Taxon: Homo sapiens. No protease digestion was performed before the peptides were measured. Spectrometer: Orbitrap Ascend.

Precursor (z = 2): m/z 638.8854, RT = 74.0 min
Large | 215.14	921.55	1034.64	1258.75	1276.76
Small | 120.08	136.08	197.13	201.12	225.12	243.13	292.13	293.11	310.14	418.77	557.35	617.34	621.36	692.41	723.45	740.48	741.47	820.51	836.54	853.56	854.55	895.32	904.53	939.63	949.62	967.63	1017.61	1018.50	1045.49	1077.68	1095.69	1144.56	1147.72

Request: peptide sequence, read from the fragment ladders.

The precursor at m/z 638.8854, charge 2+, has a neutral mass of 1275.756 Da.

Starting from water plus a proton (19.018), the y series reads from the C-terminus:
y2 310.14: +291.12 = a mass that would fit Q + Y
y(n) 692.41: +382.27 = an unresolved gap
y(n) 820.51: +128.10 = K
y(n) 921.55: +101.04 = T
y(n) 1034.64: +113.09 = L/I
y(n) 1147.72: +113.08 = L/I
From the last y ion up to MH+: 129.04 = E

We read the b series from the N-terminus, starting from a proton (1.007):
b2 243.13: +242.12 = a mass that would fit E + L/I, or K + N
b(n) 741.47: +498.34 = an unresolved gap
b(n) 854.55: +113.08 = L/I
b(n) 967.63: +113.08 = L/I
b(n) 1095.69: +128.06 = Q
Gap between the last b ion and the whole peptide (MH+, less water): 163.06 = Y

Across the two ladders, b 741.47 to the complement of y 692.41: 156.11 = R

The matching sequence is EIITKRLLQY, which has a calculated mass of 1275.755 Da. The masses do not tell L from I, so that choice is not read from the ladders.

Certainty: almost certain, 99%
Fragment assignments: 310.14 [y2] | 692.41 [y5] | 820.51 [y6] | 921.55 [y7] | 1034.64 [y8] | 1147.72 [y9] | 243.13 [b2] | 741.47 [b6] | 854.55 [b7] | 967.63 [b8] | 1095.69 [b9] | 292.13 [y2-H2O] | 293.11 [y2-NH3] | 904.53 [y7-NH3] | 1017.61 [y8-NH3] | 225.12 [b2-H2O] | 723.45 [b6-H2O] | 836.54 [b7-H2O] | 418.77 [b7-H2O^2] | 949.62 [b8-H2O] | 1077.68 [b9-H2O] | 215.14 [a2] | 939.63 [a8] | 1276.76 [prec] | 136.08 [Y immonium]